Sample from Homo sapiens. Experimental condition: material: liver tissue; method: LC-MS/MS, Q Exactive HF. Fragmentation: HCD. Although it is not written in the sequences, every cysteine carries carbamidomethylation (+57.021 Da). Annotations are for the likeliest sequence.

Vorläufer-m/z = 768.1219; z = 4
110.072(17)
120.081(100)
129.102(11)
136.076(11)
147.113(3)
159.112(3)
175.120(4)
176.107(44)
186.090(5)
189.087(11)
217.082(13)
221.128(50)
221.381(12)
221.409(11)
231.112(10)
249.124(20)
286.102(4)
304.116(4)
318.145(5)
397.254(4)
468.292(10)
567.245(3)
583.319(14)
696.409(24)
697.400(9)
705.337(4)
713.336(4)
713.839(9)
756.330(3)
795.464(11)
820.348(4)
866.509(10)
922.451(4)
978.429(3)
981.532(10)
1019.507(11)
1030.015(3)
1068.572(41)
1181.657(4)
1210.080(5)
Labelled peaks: y1 +K 147.113, y3 +HL 397.254, y4 +A 468.292, y5 +D 583.319, y6 +L 696.409, y7 +V 795.464, y8 +A 866.509, y9 +D 981.532, y10 +S 1068.572, y11 +I 1181.657, y18++ 1019.507, b2 +FT 249.124, y1-H2O 129.102, b2-H2O 231.112, b3-H2O 318.145, a2 221.128, internal TS 189.087, internal SE 217.082, internal SES-H2O 286.102, internal SES 304.116, Imm-H 110.072, Imm-F 120.081
Likeliest peptide: FTSESVGEGHPDKICDQISDAVLDAHLK picked at isotope +1
Certainty: very likely
Other contenders: -
PTMs: only the fixed ones | Calculated mass: 3067.4557 Da | Share of listed intensity explained: 73% | Bonds covered: 12 of 27 | From protein: S-adenosylmethionine synthase isoform type-1 (MAT1A, Q00266) | Location: 20-47 | Species: Homo sapiens | Neutral mass: 3068.458 Da (M+1 peak) | Order not fixed by the main ion series: F1-T2, S3-H10, P11-Q17, H26-L27